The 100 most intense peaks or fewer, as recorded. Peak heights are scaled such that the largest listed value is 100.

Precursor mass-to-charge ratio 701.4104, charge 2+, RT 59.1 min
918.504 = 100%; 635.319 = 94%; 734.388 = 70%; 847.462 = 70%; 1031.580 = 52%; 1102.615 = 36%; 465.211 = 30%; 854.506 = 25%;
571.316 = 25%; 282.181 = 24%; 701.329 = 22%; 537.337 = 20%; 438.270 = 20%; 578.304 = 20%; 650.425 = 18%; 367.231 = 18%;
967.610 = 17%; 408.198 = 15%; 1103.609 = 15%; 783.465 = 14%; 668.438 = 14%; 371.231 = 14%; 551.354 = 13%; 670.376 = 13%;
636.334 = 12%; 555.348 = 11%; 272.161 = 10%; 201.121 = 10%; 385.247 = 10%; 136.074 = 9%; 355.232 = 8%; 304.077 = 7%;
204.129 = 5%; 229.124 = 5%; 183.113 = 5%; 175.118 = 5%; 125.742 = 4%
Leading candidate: VTVALALVGIGGM(ox)GK (99%)
Elemental formula: C62H112N16O18S
Calculated monoisotopic mass: 1400.8061 Da
Precursor mass error: +0.1 ppm
Matched intensity: 81%
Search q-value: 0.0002
Protein: Cytochrome c oxidase subunit 7A, mitochondrial (COX7A, Q9VHS2)
Observed mass: 1400.806 Da
Residues the ladder does not order: V1-T2, G12-K15
Labelled peaks:
- 408.198: y4
- 465.211: y5
- 578.304: y6
- 635.319: y7
- 734.388: y8
- 847.462: y9
- 918.504: y10
- 1031.580: y11
- 1102.615: y12
- 201.121: b2
- 371.231: b4
- 555.348: b6
- 668.438: b7
- 571.316: y7-CH4SO
- 783.465: y9-CH4SO
- 854.506: y10-CH4SO
- 183.113: b2-H2O
- 282.181: b3-H2O
- 537.337: b6-H2O
- 650.425: b7-H2O
- 272.161: internal TVA
- 355.232: internal VALA
- 1103.609: y12 M+1

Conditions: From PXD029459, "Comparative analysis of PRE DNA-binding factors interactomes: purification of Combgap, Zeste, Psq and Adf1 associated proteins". The biological source of the sample is Drosophila melanogaster. Sample conditions: strain: S2 cells; material: nuclear extract; extract: immunoprecipitation eluate. Digestion: trypsin. These spectra were measured on Orbitrap Fusion Lumos.